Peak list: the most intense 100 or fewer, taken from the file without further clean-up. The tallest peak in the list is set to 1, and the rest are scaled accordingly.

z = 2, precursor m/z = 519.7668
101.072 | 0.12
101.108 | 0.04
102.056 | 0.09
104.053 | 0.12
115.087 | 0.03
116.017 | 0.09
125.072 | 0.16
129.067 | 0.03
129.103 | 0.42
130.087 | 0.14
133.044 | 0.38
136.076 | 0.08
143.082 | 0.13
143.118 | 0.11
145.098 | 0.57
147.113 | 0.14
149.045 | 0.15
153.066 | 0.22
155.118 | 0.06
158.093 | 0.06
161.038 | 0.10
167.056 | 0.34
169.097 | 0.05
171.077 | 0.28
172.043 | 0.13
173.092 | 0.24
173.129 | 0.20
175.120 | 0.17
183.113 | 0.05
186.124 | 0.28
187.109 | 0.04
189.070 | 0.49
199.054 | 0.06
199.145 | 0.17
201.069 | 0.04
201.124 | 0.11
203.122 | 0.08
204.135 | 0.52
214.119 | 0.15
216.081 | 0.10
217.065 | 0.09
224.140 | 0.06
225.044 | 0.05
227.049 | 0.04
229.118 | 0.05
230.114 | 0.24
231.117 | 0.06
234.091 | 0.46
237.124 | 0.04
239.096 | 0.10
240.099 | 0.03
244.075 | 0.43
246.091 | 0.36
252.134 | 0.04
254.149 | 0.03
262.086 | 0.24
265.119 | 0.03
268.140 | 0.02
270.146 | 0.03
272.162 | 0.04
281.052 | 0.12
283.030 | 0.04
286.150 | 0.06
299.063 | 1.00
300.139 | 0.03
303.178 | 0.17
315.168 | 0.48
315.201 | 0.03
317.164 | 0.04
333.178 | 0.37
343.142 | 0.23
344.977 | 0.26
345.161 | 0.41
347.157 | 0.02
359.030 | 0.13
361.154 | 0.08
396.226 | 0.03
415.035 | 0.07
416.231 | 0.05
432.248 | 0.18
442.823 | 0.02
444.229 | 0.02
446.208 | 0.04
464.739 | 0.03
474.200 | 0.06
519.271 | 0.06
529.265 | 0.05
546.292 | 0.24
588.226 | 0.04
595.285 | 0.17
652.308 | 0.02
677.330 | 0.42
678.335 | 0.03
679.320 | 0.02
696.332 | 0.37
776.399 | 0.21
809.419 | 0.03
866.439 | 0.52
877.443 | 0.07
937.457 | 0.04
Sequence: TAGLTYEQR 99%
Mods: none
Theoretical neutral mass: 1037.5142 Da
Precursor mass error: +4.7 ppm
Matched intensity: 19%
Cleavages seen: 6 of 8
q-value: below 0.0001
Neutral mass: 1037.519 Da
Order not shown by the fragments: T1-A2, Y6-E7
Fragment assignments:
101.072: Q immonium
102.056: E immonium
136.076: Y immonium
145.098: a2
158.093: y1-NH3
173.092: b2
175.120: y1
230.114: b3
231.117: b3 M+1
286.150: y2-NH3
303.178: y2
595.285: y4
696.332: y5
809.419: y6
866.439: y7
Apparently also in the isolation window: C[Carbamidomethyl]TVMNVEGK, 2+, precursor 519.24. Ions: y1 147.113, y2 204.135, b2 262.086, y3 333.178, b3 361.154, y4 432.248, y5 546.292, y6 677.330, y7 776.399, y8 877.443

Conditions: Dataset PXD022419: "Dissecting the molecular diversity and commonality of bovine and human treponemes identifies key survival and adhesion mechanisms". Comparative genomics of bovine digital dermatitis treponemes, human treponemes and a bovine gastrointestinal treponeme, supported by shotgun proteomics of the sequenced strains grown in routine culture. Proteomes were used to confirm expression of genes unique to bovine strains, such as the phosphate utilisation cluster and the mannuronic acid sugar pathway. Sample details: material: cell pellet. Cleaved with trypsin. Data were collected on Q Exactive.